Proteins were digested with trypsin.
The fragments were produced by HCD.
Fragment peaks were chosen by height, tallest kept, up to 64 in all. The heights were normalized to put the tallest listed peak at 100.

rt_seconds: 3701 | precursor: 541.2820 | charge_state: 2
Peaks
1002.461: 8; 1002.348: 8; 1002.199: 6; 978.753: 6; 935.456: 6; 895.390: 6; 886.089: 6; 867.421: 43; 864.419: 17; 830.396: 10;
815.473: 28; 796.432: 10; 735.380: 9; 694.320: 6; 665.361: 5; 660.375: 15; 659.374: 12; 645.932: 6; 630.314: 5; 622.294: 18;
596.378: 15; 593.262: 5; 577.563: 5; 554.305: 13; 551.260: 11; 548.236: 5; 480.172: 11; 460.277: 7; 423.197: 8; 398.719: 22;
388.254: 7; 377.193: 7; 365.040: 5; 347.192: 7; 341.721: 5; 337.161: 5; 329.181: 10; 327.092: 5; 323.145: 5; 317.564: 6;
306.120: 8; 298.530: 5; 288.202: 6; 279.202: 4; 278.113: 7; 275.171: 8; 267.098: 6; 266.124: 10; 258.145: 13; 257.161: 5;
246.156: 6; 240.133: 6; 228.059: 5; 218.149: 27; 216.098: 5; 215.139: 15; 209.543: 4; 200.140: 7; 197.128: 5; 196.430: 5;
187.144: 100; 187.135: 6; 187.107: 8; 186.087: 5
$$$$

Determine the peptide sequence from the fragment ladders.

Precursor record: m/z 541.2820 | charge 2+ | neutral mass 1080.549 Da.

y-ion ladder, read starting at the C-terminus, from H2O plus a proton (19.018):
y2 218.149: +199.131 = maybe A + K; order not shown
y3 347.192: +129.043 = E
y4 460.277: +113.085 = L/I
y6 659.374: +199.097 = maybe A + Q; order not shown
y7 796.432: +137.058 = H
Last y -> MH+ (whole peptide): 285.12 = maybe E + R; order not shown

b ladder, read from the N-terminal end, beginning with a proton (1.007):
b? 423.197: +422.190 = residues not identified by this step
b? 551.260: +128.063 = Q
b? 622.294: +71.034 = A
b? 735.380: +113.086 = L/I
b? 864.419: +129.039 = E
b? 935.456: +71.037 = A
The gap from the last b ion to the whole peptide (MH+, less water) is 128.09, which corresponds to K

Combined: (285.12 Da)HQALEAK. These steps give only the mass of each gap. L stands for leucine or isoleucine, which have the same mass.

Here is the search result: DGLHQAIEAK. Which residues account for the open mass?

285.12: DGL, 285.132 by calculation
Its calculated mass is 1080.556 Da, and the precursor gives 1080.549.

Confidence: 0.90
Assignments: 218.149 y2, 347.192 y3, 460.277 y4, 659.374 y6, 796.432 y7, 398.719 y7++, 423.197 b4, 551.260 b5, 622.294 b6, 735.380 b7, 864.419 b8, 935.456 b9, 200.140 y2-H2O, 329.181 y3-H2O, 258.145 a3, 337.161 int(HQA)